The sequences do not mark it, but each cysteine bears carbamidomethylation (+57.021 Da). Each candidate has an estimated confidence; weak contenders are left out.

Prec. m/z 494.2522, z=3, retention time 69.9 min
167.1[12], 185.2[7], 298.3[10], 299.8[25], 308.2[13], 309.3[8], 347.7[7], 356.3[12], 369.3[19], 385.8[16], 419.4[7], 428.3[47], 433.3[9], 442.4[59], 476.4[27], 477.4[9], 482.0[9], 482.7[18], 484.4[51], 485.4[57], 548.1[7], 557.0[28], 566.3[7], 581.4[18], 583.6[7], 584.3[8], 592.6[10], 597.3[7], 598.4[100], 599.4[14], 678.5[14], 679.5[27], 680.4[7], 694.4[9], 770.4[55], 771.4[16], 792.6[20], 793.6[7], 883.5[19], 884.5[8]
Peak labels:
y1: 185.2
y2: 298.3
y3: 369.3
y4: 484.4
y5: 598.4
y5 2+: 299.8
y6 2+: 356.3
b5: 584.3
b7: 770.4
b7 2+: 385.8
b8: 883.5
b8 2+: 442.4
b10 2+: 557.0
b11 2+: 592.6
y1-H2O: 167.1
y5-NH3: 581.4
y6-NH3: 694.4
b5-H2O: 566.3
b8-H2O 2+: 433.3
y5 13C: 599.4
b7 13C: 771.4
b8 13C: 884.5
Proposed sequence: FIHGEDALNDAIR(+10.01)
Assignment confidence: very high, 99%
Modifications: a heavy SILAC label on R13
Share of listed intensity explained: 63%
Protein match: Tyrosine--tRNA ligase (tyrS, A6QHR2)
Neutral mass: 1479.735 Da
Order not fixed by the main ion series: F1-E5, D6-A7

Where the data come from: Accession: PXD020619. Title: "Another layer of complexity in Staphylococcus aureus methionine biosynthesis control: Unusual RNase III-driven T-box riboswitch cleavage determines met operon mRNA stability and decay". The sample was prepared from Staphylococcus aureus subsp. aureus str. Newman. Enzyme: trypsin. Fragmentation technique: CID. Low-resolution MS/MS; allow 0.5 m/z on fragment masses.